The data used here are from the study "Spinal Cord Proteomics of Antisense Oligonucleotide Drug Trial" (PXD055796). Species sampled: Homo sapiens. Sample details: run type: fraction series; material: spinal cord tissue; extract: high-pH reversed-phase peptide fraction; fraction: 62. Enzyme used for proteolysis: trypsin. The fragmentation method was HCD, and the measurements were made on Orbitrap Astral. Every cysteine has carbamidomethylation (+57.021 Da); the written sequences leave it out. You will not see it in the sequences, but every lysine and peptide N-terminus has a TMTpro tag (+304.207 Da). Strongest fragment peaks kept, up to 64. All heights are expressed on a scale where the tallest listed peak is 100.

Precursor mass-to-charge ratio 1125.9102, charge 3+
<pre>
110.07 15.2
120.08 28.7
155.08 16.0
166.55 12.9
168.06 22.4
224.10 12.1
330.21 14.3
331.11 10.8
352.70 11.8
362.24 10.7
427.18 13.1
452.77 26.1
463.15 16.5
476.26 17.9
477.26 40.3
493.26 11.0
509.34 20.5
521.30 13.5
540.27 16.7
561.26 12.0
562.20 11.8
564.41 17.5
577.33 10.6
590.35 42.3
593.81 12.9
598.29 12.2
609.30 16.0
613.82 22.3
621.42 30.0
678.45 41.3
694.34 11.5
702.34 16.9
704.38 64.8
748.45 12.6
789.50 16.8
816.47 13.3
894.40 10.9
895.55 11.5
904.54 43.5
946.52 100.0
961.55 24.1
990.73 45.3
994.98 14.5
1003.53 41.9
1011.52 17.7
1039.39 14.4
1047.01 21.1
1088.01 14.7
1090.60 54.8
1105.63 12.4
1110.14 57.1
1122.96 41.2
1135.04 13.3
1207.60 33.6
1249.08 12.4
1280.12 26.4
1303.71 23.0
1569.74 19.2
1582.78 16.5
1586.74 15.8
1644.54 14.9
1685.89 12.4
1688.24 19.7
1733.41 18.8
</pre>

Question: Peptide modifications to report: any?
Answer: Yes, it is modified: oxidation on M10.

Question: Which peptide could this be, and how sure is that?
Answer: GDINIEGPSM[Oxidation]NIEGPDLNVEGPEGGLK
Match confidence: very high, 99%

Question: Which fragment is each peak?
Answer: {"155.08": "int. GP", "362.24": "b1", "452.77": "y6++", "477.26": "b2", "564.41": "y2", "590.35": "b3", "621.42": "y3", "678.45": "y4", "704.38": "b4", "904.54": "y6", "946.52": "b6", "961.55": "y7", "1003.53": "b7", "1090.60": "y8", "1280.12": "y22++", "1303.71": "y10", "1685.89": "y14"}

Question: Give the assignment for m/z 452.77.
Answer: The signal at m/z 452.77 is annotated y6++: the last 6 residues (PEGGLK), charge 2+.

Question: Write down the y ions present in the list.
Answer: y2, y3, y4, y6, y7, y8, y10, y14 and y22.

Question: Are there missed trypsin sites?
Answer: No, none.